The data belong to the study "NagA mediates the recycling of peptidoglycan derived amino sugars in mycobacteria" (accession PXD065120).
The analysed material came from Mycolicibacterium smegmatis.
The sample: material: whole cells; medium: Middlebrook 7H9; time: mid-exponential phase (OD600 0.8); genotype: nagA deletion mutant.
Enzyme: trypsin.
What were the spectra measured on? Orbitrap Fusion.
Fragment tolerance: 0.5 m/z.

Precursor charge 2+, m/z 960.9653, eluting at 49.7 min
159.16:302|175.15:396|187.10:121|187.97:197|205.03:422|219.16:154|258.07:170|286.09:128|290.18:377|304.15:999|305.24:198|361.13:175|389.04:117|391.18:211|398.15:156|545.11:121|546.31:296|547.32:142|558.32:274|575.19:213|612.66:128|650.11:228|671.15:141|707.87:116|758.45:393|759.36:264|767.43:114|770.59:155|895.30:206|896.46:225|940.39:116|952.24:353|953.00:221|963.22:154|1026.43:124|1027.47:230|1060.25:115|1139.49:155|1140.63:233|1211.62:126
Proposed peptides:
1. SMAVYLNGQGIPDRDER [0.90]
Modifications: none; Calculated monoisotopic mass: 1919.9160 Da; Precursor mass error: +0.0 ppm; Intensity explained: 37%; Cleavages seen: 6 of 16; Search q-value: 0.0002; Protein match: Glycogen debranching enzyme GlgX (glgX, I7GFV2); Species: Mycolicibacterium smegmatis; Precursor neutral mass: 1919.916 Da
Fragment annotation:
159.16:302 <?>|175.15:396 <y1>|187.10:121 <?>|187.97:197 <?>|205.03:422 <?>|219.16:154 <b2>|258.07:170 <?>|286.09:128 <y2-H2O>|290.18:377 <b3>|304.15:999 <y2>|305.24:198 <?>|361.13:175 <a4>|389.04:117 <b4>|391.18:211 <?>|398.15:156 <?>|545.11:121 <?>|546.31:296 <?>|547.32:142 <?>|558.32:274 <y4-NH3>|575.19:213 <y4>|612.66:128 <?>|650.11:228 <?>|671.15:141 <?>|707.87:116 <?>|758.45:393 <?>|759.36:264 <?>|767.43:114 <?>|770.59:155 <?>|895.30:206 <?>|896.46:225 <?>|940.39:116 <y8-NH3>|952.24:353 <precursor-H2O²⁺>|953.00:221 <?>|963.22:154 <?>|1026.43:124 <?>|1027.47:230 <?>|1060.25:115 <?>|1139.49:155 <?>|1140.63:233 <?>|1211.62:126 <?>